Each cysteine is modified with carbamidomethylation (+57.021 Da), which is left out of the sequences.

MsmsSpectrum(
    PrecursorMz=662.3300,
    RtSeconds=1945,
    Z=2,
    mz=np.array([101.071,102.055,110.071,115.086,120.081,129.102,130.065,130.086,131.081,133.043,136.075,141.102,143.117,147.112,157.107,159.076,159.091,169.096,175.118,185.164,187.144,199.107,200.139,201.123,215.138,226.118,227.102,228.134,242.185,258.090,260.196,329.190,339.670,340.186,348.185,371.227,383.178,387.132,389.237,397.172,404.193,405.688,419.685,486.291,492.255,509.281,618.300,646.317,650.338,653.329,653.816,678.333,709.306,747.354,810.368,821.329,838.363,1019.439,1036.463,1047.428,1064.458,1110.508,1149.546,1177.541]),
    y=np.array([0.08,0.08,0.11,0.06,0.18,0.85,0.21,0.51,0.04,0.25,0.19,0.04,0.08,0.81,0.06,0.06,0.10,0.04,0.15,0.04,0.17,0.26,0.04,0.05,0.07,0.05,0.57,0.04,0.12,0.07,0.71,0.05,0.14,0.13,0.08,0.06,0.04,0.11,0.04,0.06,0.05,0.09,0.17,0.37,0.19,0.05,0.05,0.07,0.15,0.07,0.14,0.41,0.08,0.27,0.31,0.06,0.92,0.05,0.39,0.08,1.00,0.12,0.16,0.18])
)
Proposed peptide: RATYWCPELK
How sure: 0.99
Modifications: only the fixed ones | Molecular formula: C60H90N16O16S | Monoisotopic mass: 1322.6441 Da | Mass error: +1.0 ppm | Intensity explained: 79% | Bond coverage: 7 of 9 | Observed mass: 1322.645 Da | Order not shown by the fragments: R1-T3
Peaks accounted for: {"102.055": "immonium E", "129.102": "y1-H2O", "130.086": "y1-NH3", "133.043": "immonium C(cam)", "136.075": "immonium Y", "147.112": "y1", "159.091": "immonium W", "199.107": "int. PE-CO", "227.102": "int. PE", "242.185": "y2-H2O", "258.090": "int. CP", "260.196": "y2", "329.190": "b3", "339.670": "b5^2+", "340.186": "int. PEL", "371.227": "y3-H2O", "387.132": "int. CPE", "389.237": "y3", "419.685": "b6^2+", "486.291": "y4", "492.255": "b4", "646.317": "y5", "650.338": "a5", "653.816": "prec-NH3^2+", "678.333": "b5", "810.368": "a6", "821.329": "b6-NH3", "838.363": "b6", "1036.463": "a8", "1047.428": "b8-NH3", "1064.458": "b8", "1149.546": "a9", "1177.541": "b9"}

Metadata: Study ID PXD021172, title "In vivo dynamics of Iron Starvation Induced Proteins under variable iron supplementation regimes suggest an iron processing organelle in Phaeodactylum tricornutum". The sample was taken from Phaeodactylum tricornutum. Recorded for this sample: material: cells. Cleaved with trypsin. Instrument for these spectra: Q Exactive Plus.